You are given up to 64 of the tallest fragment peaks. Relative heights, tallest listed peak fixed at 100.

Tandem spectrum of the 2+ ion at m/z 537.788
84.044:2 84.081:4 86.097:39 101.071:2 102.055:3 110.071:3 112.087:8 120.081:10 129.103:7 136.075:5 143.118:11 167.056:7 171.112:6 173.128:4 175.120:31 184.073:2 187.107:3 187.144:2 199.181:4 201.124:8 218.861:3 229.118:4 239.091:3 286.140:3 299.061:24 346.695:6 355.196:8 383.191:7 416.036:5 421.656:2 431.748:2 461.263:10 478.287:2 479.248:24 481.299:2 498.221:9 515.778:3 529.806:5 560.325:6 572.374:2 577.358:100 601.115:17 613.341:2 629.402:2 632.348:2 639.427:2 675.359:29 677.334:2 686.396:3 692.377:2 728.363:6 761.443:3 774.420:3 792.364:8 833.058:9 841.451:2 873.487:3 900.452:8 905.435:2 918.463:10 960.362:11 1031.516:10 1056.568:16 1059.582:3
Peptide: (-17.03)-QTAVDVFRR
Reliability: fairly high
Modifications: cyclisation to pyroglutamate on the N-terminus
Elemental formula: C47H75N15O14
Monoisotopic mass: 1073.5618 Da
Share of listed intensity explained: 48%
Cleavages seen: 5 of 8
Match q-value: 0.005
Protein match: GTP-binding protein Rheb (RHEB, Q15382)
Residues: 154-162
Annotation:
| m/z | ion |
|---|---|
| 84.044 | a1 |
| 101.071 | Q immonium |
| 112.087 | R-17 immonium |
| 120.081 | F immonium |
| 143.118 | int AV-28 |
| 171.112 | int AV |
| 175.120 | y1 |
| 286.140 | int AVD |
| 346.695 | y5(2+) |
| 355.196 | a4 |
| 383.191 | b4 |
| 431.748 | y7(2+) |
| 461.263 | y3-17 |
| 478.287 | y3 |
| 498.221 | b5 |
| 560.325 | y4-17 |
| 577.358 | y4 |
| 675.359 | y5-17 |
| 692.377 | y5 |
| 774.420 | y6-17 |
| 900.452 | b8 |

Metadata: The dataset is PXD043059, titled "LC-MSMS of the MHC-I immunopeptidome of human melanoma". The sample is from Homo sapiens. Recorded for this sample: extract: MHC class I immunoprecipitated peptides. The peptides went into the measurement without being digested by a protease. Mass spectrometer used: orbitrap.